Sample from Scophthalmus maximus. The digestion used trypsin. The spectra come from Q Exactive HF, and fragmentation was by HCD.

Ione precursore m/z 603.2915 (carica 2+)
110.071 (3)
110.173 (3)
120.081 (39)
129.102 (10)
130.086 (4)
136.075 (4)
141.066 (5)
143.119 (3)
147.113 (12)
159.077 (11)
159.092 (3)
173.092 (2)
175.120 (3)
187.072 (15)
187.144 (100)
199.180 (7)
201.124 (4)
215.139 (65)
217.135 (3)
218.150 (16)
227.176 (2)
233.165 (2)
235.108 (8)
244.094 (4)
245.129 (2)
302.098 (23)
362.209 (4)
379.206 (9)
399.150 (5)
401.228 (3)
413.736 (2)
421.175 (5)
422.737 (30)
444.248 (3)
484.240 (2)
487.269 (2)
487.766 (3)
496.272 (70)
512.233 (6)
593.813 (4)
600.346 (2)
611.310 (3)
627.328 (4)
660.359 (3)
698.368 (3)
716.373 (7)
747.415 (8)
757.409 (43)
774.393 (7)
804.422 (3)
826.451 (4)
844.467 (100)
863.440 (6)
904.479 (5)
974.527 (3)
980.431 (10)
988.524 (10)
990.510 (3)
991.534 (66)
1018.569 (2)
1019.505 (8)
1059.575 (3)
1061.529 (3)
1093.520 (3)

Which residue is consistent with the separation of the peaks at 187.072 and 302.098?
Between the peaks lies a gap of 115.026, matching aspartate (D), for which the residue mass is 115.027.

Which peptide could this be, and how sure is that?
GEDFPAN(+0.98)DIVK (prob. 0.90)

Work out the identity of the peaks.
120.081 is F immonium, 129.102 is y(1)-H2O, 130.086 is y(1)-NH3, 147.113 is y(1), 159.077 is a(2), 187.072 is b(2), 302.098 is b(3), 379.206 is y(7)^2, 399.150 is internal-PAN(+0.98)D, 512.233 is internal-PAN(+0.98)DI, 660.359 is y(6), 757.409 is y(7), 904.479 is y(8), 1019.505 is y(9)

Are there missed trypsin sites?
No missed cleavages.